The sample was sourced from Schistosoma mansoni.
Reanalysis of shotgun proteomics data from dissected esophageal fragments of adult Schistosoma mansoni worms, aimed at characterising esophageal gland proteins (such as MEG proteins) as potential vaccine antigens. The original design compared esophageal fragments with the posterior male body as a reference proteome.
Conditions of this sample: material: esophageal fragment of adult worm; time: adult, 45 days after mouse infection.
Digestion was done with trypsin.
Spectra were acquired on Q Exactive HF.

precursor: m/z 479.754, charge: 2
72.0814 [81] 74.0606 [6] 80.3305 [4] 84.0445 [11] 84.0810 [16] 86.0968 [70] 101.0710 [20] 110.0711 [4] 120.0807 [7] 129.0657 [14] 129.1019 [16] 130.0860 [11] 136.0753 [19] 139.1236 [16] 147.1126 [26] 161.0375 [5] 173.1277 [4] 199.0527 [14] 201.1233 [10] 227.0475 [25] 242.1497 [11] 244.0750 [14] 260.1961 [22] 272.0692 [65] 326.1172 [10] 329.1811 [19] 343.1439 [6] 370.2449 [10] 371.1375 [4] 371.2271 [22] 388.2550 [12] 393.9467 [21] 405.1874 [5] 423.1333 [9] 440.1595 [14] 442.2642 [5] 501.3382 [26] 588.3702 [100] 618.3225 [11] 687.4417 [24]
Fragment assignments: y1 at 147.11, y2 at 260.20, y3 at 388.26, y4 at 501.34, y5 at 588.37, y6 at 687.44, b2 at 272.07, b3 at 371.14, y1-18 at 129.10, y1-17 at 130.09, y3-18 at 370.24, y3-17 at 371.23, b4-18 at 440.16, a2 at 244.08, a3 at 343.14, SL-28 internal at 173.13, SL internal at 201.12, LQ internal at 242.15, SLQ internal at 329.18, SLQL internal at 442.26, immonium V at 72.08, immonium Q-17 at 84.04, immonium K-17 at 84.08, immonium L/I at 86.10, immonium Q at 101.07
Candidate peptides:
- C(+57.02)Q(-17.03)VSLQLK (90%)
PTMs: carbamidomethylation on C1 and ammonia loss on Q2
Chemical formula: C41H71N11O13S
Intensity explained: 79%
Backbone bonds with an ion: 6 of 7